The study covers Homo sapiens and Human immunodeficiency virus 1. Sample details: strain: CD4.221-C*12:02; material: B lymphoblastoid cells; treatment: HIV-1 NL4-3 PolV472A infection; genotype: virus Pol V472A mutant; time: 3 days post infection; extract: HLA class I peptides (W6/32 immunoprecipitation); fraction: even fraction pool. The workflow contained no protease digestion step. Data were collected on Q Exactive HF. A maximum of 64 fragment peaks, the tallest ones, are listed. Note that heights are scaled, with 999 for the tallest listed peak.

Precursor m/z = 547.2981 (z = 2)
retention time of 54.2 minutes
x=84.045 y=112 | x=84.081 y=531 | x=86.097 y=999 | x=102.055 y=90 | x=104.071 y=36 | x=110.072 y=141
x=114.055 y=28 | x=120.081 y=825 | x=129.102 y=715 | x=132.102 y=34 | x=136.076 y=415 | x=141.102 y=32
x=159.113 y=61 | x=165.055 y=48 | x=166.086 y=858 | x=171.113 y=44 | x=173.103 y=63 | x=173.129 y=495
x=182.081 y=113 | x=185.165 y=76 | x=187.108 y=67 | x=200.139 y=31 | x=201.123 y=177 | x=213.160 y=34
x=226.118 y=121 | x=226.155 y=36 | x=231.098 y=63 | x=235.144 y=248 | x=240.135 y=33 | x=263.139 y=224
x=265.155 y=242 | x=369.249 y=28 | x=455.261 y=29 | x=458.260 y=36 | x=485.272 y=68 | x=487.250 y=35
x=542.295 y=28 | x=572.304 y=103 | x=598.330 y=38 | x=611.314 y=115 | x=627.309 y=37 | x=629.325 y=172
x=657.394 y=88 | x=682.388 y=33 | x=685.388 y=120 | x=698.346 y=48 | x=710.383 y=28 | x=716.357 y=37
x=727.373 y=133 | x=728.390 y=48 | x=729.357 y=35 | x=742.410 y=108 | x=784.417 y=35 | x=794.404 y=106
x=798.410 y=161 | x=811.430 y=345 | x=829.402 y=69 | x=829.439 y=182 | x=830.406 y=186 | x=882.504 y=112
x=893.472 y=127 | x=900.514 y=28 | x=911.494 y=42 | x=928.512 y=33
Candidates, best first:
1. SIKENIGSVF (confident, 99%)
Elemental formula: C49H80N12O16
Precursor mass error: +0.1 ppm
Matched intensity: 59%
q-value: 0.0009
From protein: Mismatch repair endonuclease PMS2 (PMS2, P54278)
Residues: 222-231
Protein's organism: Homo sapiens
Precursor neutral mass: 1092.582 Da
Residues the ladder does not order: S1-I2, K3-E4
Ions assigned:
84.045	E-H2O immonium
84.081	K-NH3 immonium
86.097	L/I immonium
102.055	E immonium
120.081	F immonium
159.113	int SV-CO
166.086	y1
171.113	int IG
173.129	a2
187.108	int SV
201.123	b2
265.155	y2
458.260	b4
485.272	int IKEN
572.304	b5
657.394	a6
685.388	b6
742.410	b7
811.430	b8-H2O
829.439	b8
893.472	y8
900.514	a9
928.512	b9